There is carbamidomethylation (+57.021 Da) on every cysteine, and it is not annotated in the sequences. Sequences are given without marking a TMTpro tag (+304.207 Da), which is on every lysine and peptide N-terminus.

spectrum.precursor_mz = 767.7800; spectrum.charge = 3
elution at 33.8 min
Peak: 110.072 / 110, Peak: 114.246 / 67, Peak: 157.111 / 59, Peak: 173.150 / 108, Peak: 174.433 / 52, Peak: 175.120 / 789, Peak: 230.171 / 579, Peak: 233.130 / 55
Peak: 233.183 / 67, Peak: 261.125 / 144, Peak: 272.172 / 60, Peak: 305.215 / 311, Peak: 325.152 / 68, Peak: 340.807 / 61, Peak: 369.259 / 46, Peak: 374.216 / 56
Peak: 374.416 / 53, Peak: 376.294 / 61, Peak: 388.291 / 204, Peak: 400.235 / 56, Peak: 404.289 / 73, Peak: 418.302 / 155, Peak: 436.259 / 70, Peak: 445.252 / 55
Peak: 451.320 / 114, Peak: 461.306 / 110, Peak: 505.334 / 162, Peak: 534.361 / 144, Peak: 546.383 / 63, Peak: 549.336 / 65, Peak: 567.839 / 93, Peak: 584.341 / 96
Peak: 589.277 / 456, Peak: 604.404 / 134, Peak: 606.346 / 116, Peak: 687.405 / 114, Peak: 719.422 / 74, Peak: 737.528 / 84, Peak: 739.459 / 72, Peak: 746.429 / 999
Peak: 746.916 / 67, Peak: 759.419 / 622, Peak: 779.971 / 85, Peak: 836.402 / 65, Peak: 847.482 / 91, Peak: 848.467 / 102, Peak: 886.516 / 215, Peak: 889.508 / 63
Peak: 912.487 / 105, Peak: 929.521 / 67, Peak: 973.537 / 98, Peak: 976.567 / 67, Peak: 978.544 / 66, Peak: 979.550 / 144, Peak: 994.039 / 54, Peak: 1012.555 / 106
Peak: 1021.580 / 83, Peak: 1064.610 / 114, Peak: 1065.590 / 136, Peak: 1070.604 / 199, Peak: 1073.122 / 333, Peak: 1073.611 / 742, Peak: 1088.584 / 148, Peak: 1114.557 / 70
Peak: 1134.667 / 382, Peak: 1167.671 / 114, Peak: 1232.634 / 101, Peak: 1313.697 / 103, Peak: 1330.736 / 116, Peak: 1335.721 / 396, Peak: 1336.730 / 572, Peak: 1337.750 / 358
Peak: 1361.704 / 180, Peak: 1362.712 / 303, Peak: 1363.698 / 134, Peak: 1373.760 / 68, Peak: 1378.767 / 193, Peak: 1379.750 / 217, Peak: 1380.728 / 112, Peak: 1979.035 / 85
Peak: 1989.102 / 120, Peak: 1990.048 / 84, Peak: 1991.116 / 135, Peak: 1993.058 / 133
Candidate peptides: {"KEWDLKPMADR": "probable"}
Modified residues: only the fixed ones
Elemental formula: C85[13C]21H172N20[15N]6O27S
Calculated monoisotopic mass: 2300.3133 Da
Error: +2.1 ppm
Matched intensity: 18%
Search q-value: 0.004
Protein: Delta-1-pyrroline-5-carboxylate dehydrogenase, mitochondrial (Aldh4a1, Q8CHT0)
Taxon: Mus musculus
Precursor neutral mass: 2300.318 Da
Assignments: {"y1-18": 157.111, "y1": 175.120, "cleaved tag": 305.215, "b1^2": 369.259, "y7^2": 567.839, "b4^2": 584.341, "y5": 589.277, "b1": 737.528, "y6": 1021.580, "y7": 1134.667, "b4": 1167.671}

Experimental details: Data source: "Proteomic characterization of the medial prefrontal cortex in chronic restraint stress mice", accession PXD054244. Derived from Mus musculus. Recorded for this sample: material: medial prefrontal cortex. Proteins were subjected to digestion with trypsin. The instrument in this experiment was Orbitrap Fusion Lumos.